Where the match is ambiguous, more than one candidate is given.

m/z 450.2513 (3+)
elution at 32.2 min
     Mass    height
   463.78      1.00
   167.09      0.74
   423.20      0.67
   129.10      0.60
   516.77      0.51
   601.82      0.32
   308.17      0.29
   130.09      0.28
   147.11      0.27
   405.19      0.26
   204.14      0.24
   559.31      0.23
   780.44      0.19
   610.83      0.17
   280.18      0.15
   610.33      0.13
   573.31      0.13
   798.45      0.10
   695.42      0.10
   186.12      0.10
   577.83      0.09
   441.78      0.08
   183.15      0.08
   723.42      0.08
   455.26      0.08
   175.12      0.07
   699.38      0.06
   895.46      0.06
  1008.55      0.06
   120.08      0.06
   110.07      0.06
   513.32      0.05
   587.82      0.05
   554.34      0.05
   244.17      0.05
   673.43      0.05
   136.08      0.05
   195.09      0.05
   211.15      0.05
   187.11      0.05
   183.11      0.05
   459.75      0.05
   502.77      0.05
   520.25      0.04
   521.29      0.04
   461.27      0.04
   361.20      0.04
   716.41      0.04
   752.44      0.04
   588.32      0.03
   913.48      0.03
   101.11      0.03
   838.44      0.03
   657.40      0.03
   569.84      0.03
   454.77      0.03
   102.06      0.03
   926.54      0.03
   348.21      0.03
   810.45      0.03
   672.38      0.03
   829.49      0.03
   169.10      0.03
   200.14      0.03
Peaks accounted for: 101.11 (K immonium), 102.06 (E immonium), 110.07 (H immonium), 129.10 (y1-H2O), 130.09 (y1-NH3), 147.11 (y1), 167.09 (a1), 183.15 (internal PI-CO), 186.12 (y2-H2O), 187.11 (y2-NH3), 204.14 (y2), 211.15 (internal PI), 280.18 (a2), 308.17 (b2), 405.19 (b3-H2O), 423.20 (b3), 454.77 (y8-H2O^2), 455.26 (y8-NH3^2), 459.75 (b7^2), 463.78 (y8^2), 516.77 (b8^2), 520.25 (b4), 521.29 (y9^2), 573.31 (b9^2), 577.83 (y10^2), 601.82 (b10^2), 610.33 (internal PIREN), 699.38 (y6-NH3), 716.41 (y6), 723.42 (internal PIRENL), 829.49 (y7), 926.54 (y8)
Candidate peptides: {"H(cam)LDPIRENLGK": "weak, 60%", "(cam)-HLDPIRENLGK": "very weak, 30%"}
Localization is not certain.
Protein match: Receptor-interacting serine/threonine-protein kinase 1 (RIPK1, Q13546)

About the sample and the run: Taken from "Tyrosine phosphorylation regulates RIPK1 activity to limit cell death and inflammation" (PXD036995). Organism(s): Homo sapiens. Experimental condition: strain: HEK293T; material: cells; genotype: overexpression of Flag-tagged human RIPK1; treatment: anti-Flag pull-down of Flag-RIPK1; extract: anti-Flag immunoprecipitate, in-gel tryptic digest. Cleaved with trypsin. Instrument and fragmentation method: Orbitrap Fusion, HCD.